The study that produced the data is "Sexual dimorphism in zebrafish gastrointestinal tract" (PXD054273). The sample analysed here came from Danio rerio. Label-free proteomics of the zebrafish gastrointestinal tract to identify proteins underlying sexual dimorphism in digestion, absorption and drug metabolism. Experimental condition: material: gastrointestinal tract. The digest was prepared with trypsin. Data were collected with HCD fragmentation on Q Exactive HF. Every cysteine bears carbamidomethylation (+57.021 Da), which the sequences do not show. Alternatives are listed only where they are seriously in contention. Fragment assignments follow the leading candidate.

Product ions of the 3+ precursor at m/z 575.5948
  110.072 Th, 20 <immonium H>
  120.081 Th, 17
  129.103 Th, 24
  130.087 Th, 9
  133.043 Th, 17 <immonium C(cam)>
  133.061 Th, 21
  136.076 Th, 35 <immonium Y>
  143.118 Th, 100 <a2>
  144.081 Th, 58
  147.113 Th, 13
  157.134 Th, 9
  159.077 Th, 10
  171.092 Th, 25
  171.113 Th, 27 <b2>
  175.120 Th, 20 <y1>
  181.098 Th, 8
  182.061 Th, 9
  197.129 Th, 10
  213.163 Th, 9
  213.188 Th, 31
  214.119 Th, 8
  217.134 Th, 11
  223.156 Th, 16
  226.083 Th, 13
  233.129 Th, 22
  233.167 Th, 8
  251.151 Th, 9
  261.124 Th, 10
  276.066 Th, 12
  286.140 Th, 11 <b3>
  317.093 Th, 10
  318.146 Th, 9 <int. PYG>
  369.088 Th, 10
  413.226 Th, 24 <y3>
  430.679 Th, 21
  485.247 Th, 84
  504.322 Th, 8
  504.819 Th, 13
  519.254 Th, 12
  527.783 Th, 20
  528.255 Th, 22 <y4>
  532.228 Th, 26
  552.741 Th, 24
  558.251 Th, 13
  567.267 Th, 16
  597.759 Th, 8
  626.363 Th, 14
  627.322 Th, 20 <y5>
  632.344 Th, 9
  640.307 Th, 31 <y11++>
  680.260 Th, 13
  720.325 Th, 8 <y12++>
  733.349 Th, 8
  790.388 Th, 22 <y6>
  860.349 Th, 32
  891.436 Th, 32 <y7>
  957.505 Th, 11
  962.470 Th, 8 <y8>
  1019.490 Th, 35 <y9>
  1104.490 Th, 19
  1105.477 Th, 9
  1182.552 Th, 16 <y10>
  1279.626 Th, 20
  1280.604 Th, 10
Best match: GIDCPYGATYVDTHR
Chance of being right: 99%
Runners-up: none in contention
PTMs: only the fixed ones | Molecular formula: C74H109N21O25S | Precursor mass error: +0.1 ppm | Bonds covered: 12 of 14 | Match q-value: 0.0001 | Source protein: Amine oxidase (aoc2, A0A8M1N4I9) | Precursor neutral mass: 1723.763 Da